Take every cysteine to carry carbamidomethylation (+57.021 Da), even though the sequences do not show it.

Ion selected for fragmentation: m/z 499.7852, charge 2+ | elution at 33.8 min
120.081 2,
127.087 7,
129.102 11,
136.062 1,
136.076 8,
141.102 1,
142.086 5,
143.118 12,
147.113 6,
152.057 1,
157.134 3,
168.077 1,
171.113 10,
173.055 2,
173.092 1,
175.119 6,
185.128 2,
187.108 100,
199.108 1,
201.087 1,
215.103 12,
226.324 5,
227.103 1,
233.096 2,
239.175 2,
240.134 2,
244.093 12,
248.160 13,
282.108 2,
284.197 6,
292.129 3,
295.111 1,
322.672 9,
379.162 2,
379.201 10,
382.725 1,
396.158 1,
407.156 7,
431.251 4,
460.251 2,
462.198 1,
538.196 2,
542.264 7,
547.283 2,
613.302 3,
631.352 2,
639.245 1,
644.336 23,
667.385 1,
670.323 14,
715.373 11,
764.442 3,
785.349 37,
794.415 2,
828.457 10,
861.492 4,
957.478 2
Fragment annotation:
m/z 175.119: y1
m/z 460.251: y4
m/z 547.283: y5
m/z 644.336: y6
m/z 322.672: y6++
m/z 715.373: y7
m/z 828.457: y8
m/z 171.113: b2
m/z 284.197: b3
m/z 143.118: a2
Proposed peptide: AVIAPSGVER
Estimated confidence: confident, 99%
Modified residues: none; Chemical formula: C43H75N13O14; Monoisotopic mass: 997.5556 Da; Precursor error: +0.2 ppm; Cleavages seen: 6 of 9; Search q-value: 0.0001; Protein: NADH dehydrogenase [ubiquinone] 1 beta subcomplex subunit 11, mitochondrial (Ndufb11, A6JZT7); Location: 34-43; Order not fixed by the main ion series: A1-V2, G7-E9

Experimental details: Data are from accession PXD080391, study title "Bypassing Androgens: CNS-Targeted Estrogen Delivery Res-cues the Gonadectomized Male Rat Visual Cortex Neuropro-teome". The sample originates from Rattus norvegicus. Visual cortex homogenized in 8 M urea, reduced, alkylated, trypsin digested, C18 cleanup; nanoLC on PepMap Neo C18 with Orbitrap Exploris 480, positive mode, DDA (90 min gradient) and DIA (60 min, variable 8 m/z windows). Sample details: strain: Brown Norway; material: visual cortex. Digestion of the proteins employed trypsin. The instrument used was Orbitrap Exploris 480.